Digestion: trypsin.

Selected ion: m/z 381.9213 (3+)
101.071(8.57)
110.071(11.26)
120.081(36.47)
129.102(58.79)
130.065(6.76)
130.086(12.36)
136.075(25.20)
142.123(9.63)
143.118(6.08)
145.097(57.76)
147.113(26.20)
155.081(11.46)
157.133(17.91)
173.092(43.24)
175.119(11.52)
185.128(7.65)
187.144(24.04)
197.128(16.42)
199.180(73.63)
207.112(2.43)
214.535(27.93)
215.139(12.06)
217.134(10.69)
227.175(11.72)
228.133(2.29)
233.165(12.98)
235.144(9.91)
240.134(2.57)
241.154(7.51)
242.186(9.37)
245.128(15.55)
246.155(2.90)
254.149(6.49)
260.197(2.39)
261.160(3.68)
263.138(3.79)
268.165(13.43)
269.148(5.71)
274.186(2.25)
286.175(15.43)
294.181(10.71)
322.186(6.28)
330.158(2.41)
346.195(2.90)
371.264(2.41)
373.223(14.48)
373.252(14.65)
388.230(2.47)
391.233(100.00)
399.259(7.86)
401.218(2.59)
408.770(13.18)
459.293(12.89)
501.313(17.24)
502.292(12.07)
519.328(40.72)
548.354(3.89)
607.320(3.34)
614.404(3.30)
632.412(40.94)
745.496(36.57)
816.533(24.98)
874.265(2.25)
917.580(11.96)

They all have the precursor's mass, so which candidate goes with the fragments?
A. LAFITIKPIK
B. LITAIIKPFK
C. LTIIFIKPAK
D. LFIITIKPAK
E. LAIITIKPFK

B
b and y ions with a match: 3 for A, 13 for B, 4 for C, 2 for D and 6 for E.

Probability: 0.99
Explained peaks: F immonium at 120.081, y1-H2O at 129.102, y1-NH3 at 130.086, internal TA-CO at 145.097, y1 at 147.113, internal TA-H2O at 155.081, internal AI-CO at 157.133, internal TA at 173.092, internal AI at 185.128, internal IT-CO at 187.144, internal IT-H2O at 197.128, a2 at 199.180, internal IT at 215.139, internal PF-CO at 217.134, b2 at 227.175, internal IK at 242.186, internal PF at 245.128, internal ITA-H2O at 268.165, internal ITA at 286.175, y2 at 294.181, a4 at 371.264, y3-H2O at 373.223, y6++ at 373.252, y3 at 391.233, b4 at 399.259, y7++ at 408.770, y8++ at 459.293, y4 at 519.328, y5 at 632.412, y6 at 745.496, y7 at 816.533, y8 at 917.580